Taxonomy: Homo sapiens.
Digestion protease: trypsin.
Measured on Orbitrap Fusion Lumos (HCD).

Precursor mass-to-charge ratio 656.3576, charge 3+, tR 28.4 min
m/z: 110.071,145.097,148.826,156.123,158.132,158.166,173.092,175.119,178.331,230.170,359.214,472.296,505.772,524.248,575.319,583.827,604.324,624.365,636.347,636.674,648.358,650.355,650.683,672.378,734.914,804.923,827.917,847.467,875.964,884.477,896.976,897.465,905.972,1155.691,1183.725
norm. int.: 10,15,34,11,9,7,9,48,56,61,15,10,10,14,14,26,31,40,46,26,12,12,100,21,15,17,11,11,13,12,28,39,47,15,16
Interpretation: [TMT6plex]-ELAEEK[TMT6plex]REGYER
Posterior probability: 99%
PTMs: a TMT 6/10/11-plex tag on the N-terminus and a TMT 6/10/11-plex tag on K6; Precursor mass error: -0.8 ppm; Intensity explained: 44%; Bond coverage: 6 of 11; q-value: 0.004; From protein: Ferritin light chain (FTL, P02792); Organism: Homo sapiens
Peak identities: 175.12 (y1 +R); 524.25 (y4 +GYE); 583.83 (y7++ +K[TMT6plex]RE); 648.36 (y8++ +E); 804.92 (y11++ +LAE); 359.21 (b1 +[TMT6plex]-E); 472.30 (b2 +L); 672.38 (b4 +AE); 896.98 (b11++); 575.32 (y7-NH3++); 650.36 (precursor-H2O+++); 650.68 (precursor-NH3+++); 230.17 (whole tag)